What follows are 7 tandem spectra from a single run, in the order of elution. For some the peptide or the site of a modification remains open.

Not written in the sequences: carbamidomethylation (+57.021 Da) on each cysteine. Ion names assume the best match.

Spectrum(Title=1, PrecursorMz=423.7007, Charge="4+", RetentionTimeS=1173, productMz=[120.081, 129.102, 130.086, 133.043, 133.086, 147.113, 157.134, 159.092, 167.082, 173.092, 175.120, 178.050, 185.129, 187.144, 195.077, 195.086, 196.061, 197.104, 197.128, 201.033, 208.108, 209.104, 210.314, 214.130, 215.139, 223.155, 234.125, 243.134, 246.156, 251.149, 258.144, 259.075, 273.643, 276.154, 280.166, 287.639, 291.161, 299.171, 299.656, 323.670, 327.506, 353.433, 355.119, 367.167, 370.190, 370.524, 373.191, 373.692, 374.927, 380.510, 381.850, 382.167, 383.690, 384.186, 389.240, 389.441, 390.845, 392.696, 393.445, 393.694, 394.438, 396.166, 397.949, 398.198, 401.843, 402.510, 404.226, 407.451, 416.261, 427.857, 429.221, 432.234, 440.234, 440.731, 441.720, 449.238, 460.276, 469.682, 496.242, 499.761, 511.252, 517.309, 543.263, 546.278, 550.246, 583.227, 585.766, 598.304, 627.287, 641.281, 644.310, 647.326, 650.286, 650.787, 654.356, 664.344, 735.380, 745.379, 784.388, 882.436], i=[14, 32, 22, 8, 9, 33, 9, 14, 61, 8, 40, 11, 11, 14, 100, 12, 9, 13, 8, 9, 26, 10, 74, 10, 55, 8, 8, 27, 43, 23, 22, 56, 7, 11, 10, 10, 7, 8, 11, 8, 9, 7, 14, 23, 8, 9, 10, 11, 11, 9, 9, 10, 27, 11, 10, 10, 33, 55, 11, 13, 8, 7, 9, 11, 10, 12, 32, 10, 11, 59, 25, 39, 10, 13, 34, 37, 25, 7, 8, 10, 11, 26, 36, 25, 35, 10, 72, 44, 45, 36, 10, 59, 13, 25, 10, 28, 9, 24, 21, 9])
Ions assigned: 147.11 y1+; 129.10 y1-H2O+; 460.28 y4+; 130.09 y1-NH3+; 258.14 y2-H2O+; 355.12 b3+; 276.15 y2+; 389.24 y3+; 654.36 y6+; 583.23 b5+; 407.45 parent-CH4SO++++; 370.52 y10+++ 13C; 370.19 y10+++; 133.04 immonium C(cam); 299.17 y5++; 396.17 b7++; 469.68 b8++
Candidate sequences:
* GCHLDAHM[+15.9949]VGHALEK via the M+1 peak	0.90
Species: Cupriavidus necator

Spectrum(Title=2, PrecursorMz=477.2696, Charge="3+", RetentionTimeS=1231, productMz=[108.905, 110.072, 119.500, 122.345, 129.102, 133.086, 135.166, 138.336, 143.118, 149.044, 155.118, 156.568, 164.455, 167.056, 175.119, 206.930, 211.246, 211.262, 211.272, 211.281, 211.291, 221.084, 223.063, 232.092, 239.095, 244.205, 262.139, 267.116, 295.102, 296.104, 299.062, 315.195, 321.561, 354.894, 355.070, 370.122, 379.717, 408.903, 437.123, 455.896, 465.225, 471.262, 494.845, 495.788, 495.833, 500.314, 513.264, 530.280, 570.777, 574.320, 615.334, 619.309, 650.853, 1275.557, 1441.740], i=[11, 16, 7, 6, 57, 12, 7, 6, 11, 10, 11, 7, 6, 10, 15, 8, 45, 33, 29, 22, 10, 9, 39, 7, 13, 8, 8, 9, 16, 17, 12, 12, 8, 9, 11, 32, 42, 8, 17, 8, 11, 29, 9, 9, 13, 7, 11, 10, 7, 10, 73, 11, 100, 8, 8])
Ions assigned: 650.85 y12++; 615.33 y11++; 379.72 y6++; 471.26 parent-NH3+++; 175.12 y1+; 315.20 y5++; 530.28 y9++
Candidate sequences:
* KAGLSVDEVAQRR via the M+1 peak	0.99
Species: Cupriavidus necator

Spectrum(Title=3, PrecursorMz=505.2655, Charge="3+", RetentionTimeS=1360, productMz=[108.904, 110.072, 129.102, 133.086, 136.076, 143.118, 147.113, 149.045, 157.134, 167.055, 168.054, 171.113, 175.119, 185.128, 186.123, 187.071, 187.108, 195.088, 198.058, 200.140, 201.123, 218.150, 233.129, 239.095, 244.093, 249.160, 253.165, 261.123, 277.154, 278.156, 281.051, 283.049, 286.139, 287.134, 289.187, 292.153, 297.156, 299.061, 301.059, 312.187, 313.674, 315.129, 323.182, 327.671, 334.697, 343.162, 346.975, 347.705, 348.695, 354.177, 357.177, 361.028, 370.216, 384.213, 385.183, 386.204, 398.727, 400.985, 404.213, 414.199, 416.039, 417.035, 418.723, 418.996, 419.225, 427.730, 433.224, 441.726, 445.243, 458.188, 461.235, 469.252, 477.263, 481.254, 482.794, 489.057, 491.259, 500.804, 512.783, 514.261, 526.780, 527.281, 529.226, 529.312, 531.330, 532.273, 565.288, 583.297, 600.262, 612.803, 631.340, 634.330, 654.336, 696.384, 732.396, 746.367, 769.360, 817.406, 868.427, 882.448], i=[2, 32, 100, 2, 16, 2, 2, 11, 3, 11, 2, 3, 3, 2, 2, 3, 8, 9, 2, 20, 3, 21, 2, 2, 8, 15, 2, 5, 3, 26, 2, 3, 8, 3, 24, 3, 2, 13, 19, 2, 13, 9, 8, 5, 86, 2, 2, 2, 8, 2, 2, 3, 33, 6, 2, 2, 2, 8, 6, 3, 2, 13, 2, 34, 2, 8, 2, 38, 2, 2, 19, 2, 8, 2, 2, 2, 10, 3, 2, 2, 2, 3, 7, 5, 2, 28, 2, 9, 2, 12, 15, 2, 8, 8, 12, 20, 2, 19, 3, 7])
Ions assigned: 441.73 b8++; 110.07 immonium H; 532.27 y6+; 289.19 y3+; 218.15 y2+; 746.37 y8+; 200.14 y2-H2O+; 461.24 y5+; 817.41 y9+; 136.08 immonium Y; 631.34 y7+; 612.80 b12++; 491.26 b9++; 315.13 AGDA internal; 583.30 b5+; 195.09 b2+; 244.09 AGD internal; 286.14 ADV internal; 348.70 b6++; 323.18 b3+; 696.38 b6+; 882.45 b8+; 384.21 b7++; 404.21 y4+; 527.28 b10++ 13C; 201.12 y2-NH3+; 292.15 b5++; 386.20 y4-H2O+; 343.16 DVAG internal; 526.78 b10++; 514.26 y6-H2O+; 357.18 ADVA internal; 565.29 b5-H2O+; 445.24 PYIA internal
Candidate sequences:
* HGKPYIADVAGDAKA via the M+1 peak	0.99
Species: Cupriavidus necator

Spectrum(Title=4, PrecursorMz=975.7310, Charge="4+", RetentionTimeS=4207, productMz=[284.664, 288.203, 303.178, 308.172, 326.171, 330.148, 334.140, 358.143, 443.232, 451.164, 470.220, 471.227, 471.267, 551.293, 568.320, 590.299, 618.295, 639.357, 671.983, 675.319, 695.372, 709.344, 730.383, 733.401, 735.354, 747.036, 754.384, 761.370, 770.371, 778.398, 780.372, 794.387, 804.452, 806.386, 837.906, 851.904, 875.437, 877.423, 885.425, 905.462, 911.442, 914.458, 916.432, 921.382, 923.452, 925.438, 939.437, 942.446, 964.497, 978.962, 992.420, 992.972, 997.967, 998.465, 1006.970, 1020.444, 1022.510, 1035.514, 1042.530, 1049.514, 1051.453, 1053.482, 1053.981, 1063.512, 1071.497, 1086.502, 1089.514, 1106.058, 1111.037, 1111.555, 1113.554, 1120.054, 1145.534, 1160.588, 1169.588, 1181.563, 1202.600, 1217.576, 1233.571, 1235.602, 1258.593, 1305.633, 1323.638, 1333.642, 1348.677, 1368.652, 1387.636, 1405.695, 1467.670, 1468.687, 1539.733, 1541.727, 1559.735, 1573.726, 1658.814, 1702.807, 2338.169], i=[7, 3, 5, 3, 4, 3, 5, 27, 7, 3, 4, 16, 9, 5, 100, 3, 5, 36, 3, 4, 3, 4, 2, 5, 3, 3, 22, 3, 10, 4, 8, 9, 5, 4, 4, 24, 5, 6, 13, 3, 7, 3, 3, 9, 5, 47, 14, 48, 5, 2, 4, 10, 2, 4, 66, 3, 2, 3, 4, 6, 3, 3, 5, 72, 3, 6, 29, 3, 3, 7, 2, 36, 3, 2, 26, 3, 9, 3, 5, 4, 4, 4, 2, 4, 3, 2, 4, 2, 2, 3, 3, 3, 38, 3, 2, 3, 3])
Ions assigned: 568.32 y5+; 1063.51 b18++; 1006.97 b17++; 942.45 y9+; 925.44 b16++; 1559.74 y14+; 1120.05 b19++; 639.36 y6+; 1089.51 y10+; 358.14 PEM internal; 1169.59 b20++; 851.90 b15++; 754.38 y7+; 471.23 PEML internal; 885.43 y8+; 770.37 b14++; 471.27 y4+; 1202.60 y11+; 780.37 y14++; 284.66 y5++; 923.45 y24+++; 618.30 PEMLF internal; 551.29 y5-NH3+; 303.18 y2+; 998.47 b17-NH3++; 326.17 VPE internal; 1333.64 y12+; 675.32 b12-H2O++; 709.34 b18+++; 761.37 b14-H2O++; 1539.73 b14+; 308.17 b3+; 914.46 b8+; 451.16 FGMD internal; 1541.73 y14-H2O+; 2338.17 b20+; 1071.50 y10-H2O+; 747.04 b19+++; 916.43 b16-H2O++; 1702.81 b15+; 1658.81 y15+; 1160.59 b20-H2O++; 997.97 b17-H2O++
Candidate sequences:
* LGHYAQMLQSHTTAYFYLIVPEMLFGMDAPPAQR via the M+3 peak	0.99
Species: Cupriavidus necator

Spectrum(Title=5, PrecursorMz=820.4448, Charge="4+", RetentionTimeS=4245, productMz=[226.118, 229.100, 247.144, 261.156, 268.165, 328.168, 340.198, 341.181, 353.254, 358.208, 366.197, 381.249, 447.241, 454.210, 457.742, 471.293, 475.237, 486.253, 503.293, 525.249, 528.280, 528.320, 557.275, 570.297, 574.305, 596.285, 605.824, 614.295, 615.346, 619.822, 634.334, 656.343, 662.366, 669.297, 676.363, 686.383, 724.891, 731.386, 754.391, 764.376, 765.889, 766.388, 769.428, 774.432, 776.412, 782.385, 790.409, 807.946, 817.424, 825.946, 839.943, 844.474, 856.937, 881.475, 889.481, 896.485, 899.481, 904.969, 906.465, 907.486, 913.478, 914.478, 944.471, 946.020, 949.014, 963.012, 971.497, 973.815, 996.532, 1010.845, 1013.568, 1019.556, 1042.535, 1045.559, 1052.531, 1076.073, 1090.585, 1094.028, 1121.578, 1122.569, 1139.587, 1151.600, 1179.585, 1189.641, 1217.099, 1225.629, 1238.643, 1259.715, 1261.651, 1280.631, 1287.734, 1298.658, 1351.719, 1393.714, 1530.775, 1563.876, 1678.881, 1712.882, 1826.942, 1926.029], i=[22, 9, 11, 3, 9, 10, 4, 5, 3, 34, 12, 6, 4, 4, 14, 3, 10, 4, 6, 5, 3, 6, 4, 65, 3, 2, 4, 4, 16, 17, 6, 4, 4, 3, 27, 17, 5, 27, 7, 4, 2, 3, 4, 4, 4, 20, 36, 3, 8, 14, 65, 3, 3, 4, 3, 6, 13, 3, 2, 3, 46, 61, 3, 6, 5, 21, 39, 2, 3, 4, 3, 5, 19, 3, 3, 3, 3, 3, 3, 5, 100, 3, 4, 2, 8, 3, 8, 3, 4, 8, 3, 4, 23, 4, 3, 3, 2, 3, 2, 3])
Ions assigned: 1139.59 y12+; 570.30 y12++; 914.48 y9+; 971.50 y10+; 358.21 y3+; 226.12 PAG internal; 1042.54 y11+; 686.38 y7+; 615.35 y6+; 457.74 y9++; 247.14 VF internal; 328.17 PMV internal; 475.24 PMVF internal; 229.10 PM internal; 268.17 PGL internal; 817.42 y8+; 896.49 b17++; 381.25 PGLL internal; 946.02 b18++; 341.18 y3-NH3+; 1019.56 b19++; 525.25 PAGPMA internal; 1122.57 y12-NH3+; 557.28 PMASGL internal; 486.25 y10++; 454.21 PAGPM internal; 340.20 y3-H2O+; 261.16 y2+; 574.31 PMVFV internal; 1563.88 b15+; 1121.58 y12-H2O+; 904.97 y18-NH3++; 471.29 y4+; 1712.88 y17+
Candidate sequences:
* IVPGLLM[+15.9949]GALQFGHLPMVFVPAGPMASGLPNK via the M+3 peak	0.95
Species: Cupriavidus necator

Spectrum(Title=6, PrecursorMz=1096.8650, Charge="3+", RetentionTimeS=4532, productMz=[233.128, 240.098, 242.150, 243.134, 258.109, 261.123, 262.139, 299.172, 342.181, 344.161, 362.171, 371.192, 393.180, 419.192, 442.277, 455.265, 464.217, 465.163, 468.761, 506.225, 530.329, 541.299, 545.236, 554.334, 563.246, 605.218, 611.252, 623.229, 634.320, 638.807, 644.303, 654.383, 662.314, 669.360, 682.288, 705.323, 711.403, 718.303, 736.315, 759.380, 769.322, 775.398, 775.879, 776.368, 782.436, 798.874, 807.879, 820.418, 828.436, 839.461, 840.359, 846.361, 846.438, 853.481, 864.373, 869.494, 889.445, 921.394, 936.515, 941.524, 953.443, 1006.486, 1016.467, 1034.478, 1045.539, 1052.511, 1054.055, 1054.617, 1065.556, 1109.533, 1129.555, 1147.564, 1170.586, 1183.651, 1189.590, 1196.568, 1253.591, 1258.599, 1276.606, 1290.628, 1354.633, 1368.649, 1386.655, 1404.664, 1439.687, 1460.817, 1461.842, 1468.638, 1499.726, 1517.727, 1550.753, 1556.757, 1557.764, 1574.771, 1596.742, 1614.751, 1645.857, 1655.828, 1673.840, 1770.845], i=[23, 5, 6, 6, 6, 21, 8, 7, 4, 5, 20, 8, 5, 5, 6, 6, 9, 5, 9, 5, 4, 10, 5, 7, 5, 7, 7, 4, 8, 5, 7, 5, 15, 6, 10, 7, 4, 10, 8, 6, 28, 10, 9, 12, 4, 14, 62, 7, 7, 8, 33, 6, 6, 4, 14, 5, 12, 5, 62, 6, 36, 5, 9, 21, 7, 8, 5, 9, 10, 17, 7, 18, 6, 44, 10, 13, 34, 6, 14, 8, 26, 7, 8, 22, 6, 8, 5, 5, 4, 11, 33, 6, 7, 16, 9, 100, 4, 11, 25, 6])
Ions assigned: 1614.75 y16+; 807.88 y16++; 953.44 y9+; 1253.59 y13+; 840.36 y8+; 1550.75 y16-CH4SO+; 769.32 y7+; 1354.63 y14+; 1673.84 b16+; 233.13 PY-CO internal; 1404.66 b13+; 261.12 PY internal; 1034.48 b10+; 362.17 PYT internal; 1147.56 b11+; 1109.53 y11+; 1574.77 b15+; 1276.61 b12+; 864.37 b8+; 798.87 y16-H2O++; 1196.57 y12+; 889.45 y9-CH4SO+; 1655.83 b16-H2O+; 1189.59 y13-CH4SO+; 718.30 b7-H2O+; 682.29 y6+; 1016.47 b10-H2O+; 775.88 y16-CH4SO++; 1596.74 y16-H2O+; 464.22 y4+; 1052.51 y10+; 1290.63 y14-CH4SO+; 371.19 LEQ internal; 1386.66 b13-H2O+; 736.32 b7+; 262.14 y2+; 1129.56 b11-H2O+; 611.25 y5+; 705.32 y7-CH4SO+; 1557.76 b15-H2O+ 13C; 1045.54 y11-CH4SO+; 605.22 b6-H2O+; 299.17 IQG internal; 1770.85 y18+; 242.15 IQ internal; 1258.60 b12-H2O+; 243.13 LE internal; 258.11 EQ internal; 846.36 b8-H2O+; 1556.76 b15-H2O+; 506.23 PYTGS internal; 240.10 EQ-H2O internal; 563.25 PYTGSG internal; 393.18 y3+; 419.19 PYTG internal; 921.39 b9+; 1006.49 y20++; 465.16 b4+; 344.16 PYT-H2O internal; 1499.73 b14-H2O+; 623.23 b6+
Candidate sequences:
* YGEDGTIQGLLEQLGVPYTGSGVLASAM[+15.9949]AMDK via the M+1 peak	0.99
Species: Cupriavidus necator

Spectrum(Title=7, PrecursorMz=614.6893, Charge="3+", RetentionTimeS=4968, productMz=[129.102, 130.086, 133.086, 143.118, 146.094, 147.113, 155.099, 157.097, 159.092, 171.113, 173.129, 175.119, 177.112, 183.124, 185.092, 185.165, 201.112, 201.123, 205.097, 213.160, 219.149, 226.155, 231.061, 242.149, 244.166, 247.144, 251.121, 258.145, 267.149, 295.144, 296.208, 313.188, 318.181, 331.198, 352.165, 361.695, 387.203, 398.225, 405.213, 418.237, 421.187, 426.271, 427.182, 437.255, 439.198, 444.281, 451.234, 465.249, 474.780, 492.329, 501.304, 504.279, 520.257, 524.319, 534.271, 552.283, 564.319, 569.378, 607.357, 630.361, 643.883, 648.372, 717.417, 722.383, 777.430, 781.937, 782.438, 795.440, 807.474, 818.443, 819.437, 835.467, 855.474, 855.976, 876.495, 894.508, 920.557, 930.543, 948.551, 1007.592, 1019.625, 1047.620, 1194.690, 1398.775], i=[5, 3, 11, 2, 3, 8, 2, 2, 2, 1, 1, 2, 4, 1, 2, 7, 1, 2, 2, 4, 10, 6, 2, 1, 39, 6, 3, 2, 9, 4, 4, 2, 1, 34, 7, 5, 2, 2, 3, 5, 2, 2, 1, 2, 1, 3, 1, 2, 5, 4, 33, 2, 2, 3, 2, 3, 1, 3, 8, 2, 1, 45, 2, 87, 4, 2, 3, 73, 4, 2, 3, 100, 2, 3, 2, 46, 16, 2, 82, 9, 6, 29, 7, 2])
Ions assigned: 835.47 b7+; 722.38 b6+; 948.55 b8+; 795.44 y7+; 894.51 y8+; 648.37 y6+; 244.17 y2+; 331.20 y3+; 501.30 y5+; 1047.62 b9+; 920.56 a8+; 219.15 VF-CO internal; 1007.59 y9+; 267.15 FF-CO internal; 147.11 y1+; 607.36 b5+; 185.17 LV-CO internal; 352.17 FFG internal; 1194.69 b10+; 247.14 VF internal; 226.16 y2-H2O+; 1019.63 a9+; 129.10 y1-H2O+; 361.70 b6++; 418.24 b7++; 474.78 b8++; 492.33 b4+; 777.43 y7-H2O+; 295.14 FF internal; 807.47 a7+; 213.16 LV internal; 296.21 b2+; 524.32 b9++; 444.28 y4+; 130.09 y1-NH3+; 405.21 FGLS internal; 1398.78 b12+; 185.09 SP internal; 201.12 LS internal; 313.19 y3-H2O+; 231.06 DD internal; 258.15 GLS internal; 398.23 y7++; 157.10 y3-H2O++; 818.44 b7-NH3+; 630.36 y6-H2O+; 930.54 b8-H2O+; 876.50 y8-H2O+; 205.10 FG internal; 465.25 FFGL internal; 143.12 GL-CO internal; 426.27 y4-H2O+; 318.18 FGL internal; 451.23 VFFG internal; 173.13 LS-CO internal; 183.12 b1+; 427.18 PVDD internal; 242.15 y5-H2O++; 171.11 GL internal
Candidate sequences:
* [+26.0157]-RLPVDDLLVFFGLSPK	0.80
* another sequence or form	0.20

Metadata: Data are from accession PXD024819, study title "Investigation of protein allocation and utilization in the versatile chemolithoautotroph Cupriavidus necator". The sample material stems from Cupriavidus necator H16. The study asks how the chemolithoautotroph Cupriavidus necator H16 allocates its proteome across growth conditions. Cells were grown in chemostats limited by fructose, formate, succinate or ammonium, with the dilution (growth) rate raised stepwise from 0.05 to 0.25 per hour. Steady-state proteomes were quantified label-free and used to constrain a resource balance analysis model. Experimental condition: strain: H16 (DSM 428); genome: GCA_000009285.2; material: whole cells; setting: chemostat steady state; medium: minimal medium, ammonium limitation (fructose carbon source); dilution rate: 0.20 per hour. Enzyme: trypsin. Mass spectrometer: Q Exactive HF. Fragmentation method: HCD.